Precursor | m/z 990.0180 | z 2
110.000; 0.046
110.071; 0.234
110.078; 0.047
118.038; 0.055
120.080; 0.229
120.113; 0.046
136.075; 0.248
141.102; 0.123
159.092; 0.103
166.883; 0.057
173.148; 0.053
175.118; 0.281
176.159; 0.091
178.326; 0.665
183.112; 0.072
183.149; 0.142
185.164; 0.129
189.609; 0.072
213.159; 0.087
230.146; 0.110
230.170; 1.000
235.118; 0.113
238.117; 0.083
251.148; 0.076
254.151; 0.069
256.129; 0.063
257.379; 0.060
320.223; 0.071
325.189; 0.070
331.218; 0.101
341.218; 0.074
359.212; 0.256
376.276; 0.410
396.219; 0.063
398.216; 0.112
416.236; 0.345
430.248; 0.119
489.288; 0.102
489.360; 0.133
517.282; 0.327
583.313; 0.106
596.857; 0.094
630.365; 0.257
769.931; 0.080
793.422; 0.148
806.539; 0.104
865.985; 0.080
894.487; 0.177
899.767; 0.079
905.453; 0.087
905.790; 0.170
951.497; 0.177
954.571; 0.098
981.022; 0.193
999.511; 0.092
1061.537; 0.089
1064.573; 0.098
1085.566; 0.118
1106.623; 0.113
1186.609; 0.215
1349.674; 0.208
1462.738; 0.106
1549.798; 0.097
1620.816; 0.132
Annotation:
175.118 → y1
1085.566 → y9
1186.609 → y10
1349.674 → y11
1462.738 → y12
1549.798 → y13
1620.816 → y14
359.212 → b1
430.248 → b2
517.282 → b3
630.365 → b4
793.422 → b5
894.487 → b6
951.497 → b7
1064.573 → b8
331.218 → a1
489.288 → a3
981.022 → p-H2O++
120.080 → immonium F
136.075 → immonium Y
230.170 → cleaved tag
Top hit: (tmt)-EASIYTGITLSEYFR, confident
Modifications: a TMT 6/10/11-plex tag on the N-terminus
Molecular formula: C88[13C]4H140N19[15N]O28
Error: -1.8 ppm
Cleavages seen: 9 of 14
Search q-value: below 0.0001
Source protein: V-type proton ATPase catalytic subunit A (ATP6V1A, P38606)
Protein positions: 324-338
Organism: Homo sapiens

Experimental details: The sample derives from Homo sapiens. Conditions of this sample: material: cultured cells. Proteolysis: trypsin. MS/MS on Orbitrap Fusion Lumos, fragmentation by HCD.